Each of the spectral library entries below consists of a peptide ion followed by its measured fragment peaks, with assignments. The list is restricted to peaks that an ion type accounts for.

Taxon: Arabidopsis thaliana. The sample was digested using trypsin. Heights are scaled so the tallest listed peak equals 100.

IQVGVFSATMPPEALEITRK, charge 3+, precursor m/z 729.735
147.113 2 y1
225.124 12 b2-NH3
242.113 3 int SAT-H2O
242.150 27 b2
256.165 3 int VGV
260.123 3 int SAT
304.165 3 int GVF
324.156 3 int PPE
341.218 4 b3
398.240 3 b4
480.278 3 y8^2
528.808 5 y9^2
577.332 62 y10^2
845.946 12 y15^2
959.545 4 y8
973.524 12 y18^2
1056.609 15 y9
1153.662 100 y10
1284.698 12 y11
1385.763 10 y12
Confidence in the match: secure, 99%

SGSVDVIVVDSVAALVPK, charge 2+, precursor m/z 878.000
147.113 21 y1
214.083 10 b3-H2O
226.156 14 y2-H2O
232.093 18 b3
244.166 64 y2
284.126 17 int SVD-H2O
302.136 20 int SVD
313.152 17 b4-H2O
343.236 24 y3
428.177 48 b5-H2O
446.187 42 b5
527.248 41 b6-H2O
545.259 45 b6
640.321 28 b7-H2O
658.342 30 b7
899.519 44 y9
998.586 80 y10
1097.667 100 y11
1210.733 98 y12
1424.842 52 y14
Confidence in the match: secure, 99%

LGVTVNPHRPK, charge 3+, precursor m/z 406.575
147.113 9 y1
171.113 17 b2
173.129 24 int VT-CO
201.124 22 int VT
226.155 13 y2-H2O
240.134 16 int GVT-H2O
244.166 17 y2
258.143 13 int GVT
269.169 9 y4^2
317.692 11 y5^2
366.204 14 y6-NH3^2
374.712 21 y6^2
474.771 46 y8^2
552.817 68 y10^2
634.380 100 y5
748.424 57 y6
Confidence in the match: secure, 99%